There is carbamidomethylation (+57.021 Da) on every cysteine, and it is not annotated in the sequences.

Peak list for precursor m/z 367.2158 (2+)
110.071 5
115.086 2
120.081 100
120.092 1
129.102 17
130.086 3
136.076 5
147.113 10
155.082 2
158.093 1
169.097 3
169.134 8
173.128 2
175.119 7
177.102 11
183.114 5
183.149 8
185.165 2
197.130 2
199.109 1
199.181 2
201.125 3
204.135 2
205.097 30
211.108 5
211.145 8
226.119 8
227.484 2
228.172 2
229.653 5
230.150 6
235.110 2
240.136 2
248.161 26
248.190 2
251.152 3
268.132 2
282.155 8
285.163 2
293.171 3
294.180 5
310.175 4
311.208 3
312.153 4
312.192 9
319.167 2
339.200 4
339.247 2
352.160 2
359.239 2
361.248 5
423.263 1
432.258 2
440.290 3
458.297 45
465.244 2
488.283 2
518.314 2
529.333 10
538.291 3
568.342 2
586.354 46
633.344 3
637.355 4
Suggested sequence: FGAPLTK
Est. probability: 99%
Modifications: none
Molecular formula: C35H56N8O9
Mass error: +0.0 ppm
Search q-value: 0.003
Species: Bos taurus
Measured neutral mass: 732.417 Da
Order taken from the database: none
Marked peaks: [(120.081, "Imm-F"), (129.102, "y1-H2O"), (130.086, "y1-NH3"), (147.113, "y1"), (169.097, "int. AP"), (177.102, "a2"), (183.149, "int. PL-CO"), (205.097, "b2"), (211.145, "int. PL"), (226.119, "int. GAP"), (229.653, "y4^2"), (230.150, "y2-H2O"), (248.161, "y2"), (294.180, "int. PLT-H2O"), (312.192, "int. PLT"), (339.200, "int. GAPL"), (361.248, "y3"), (440.290, "y4-H2O"), (458.297, "y4"), (529.333, "y5"), (568.342, "y6-H2O"), (586.354, "y6")]

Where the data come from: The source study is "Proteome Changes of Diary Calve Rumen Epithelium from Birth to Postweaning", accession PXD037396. The sample derives from Bos taurus. Experimental condition: strain: Holstein; material: rumen epithelium. Peptides were generated by digestion with trypsin. The instrument in this experiment was Q Exactive HF; ions were fragmented by HCD.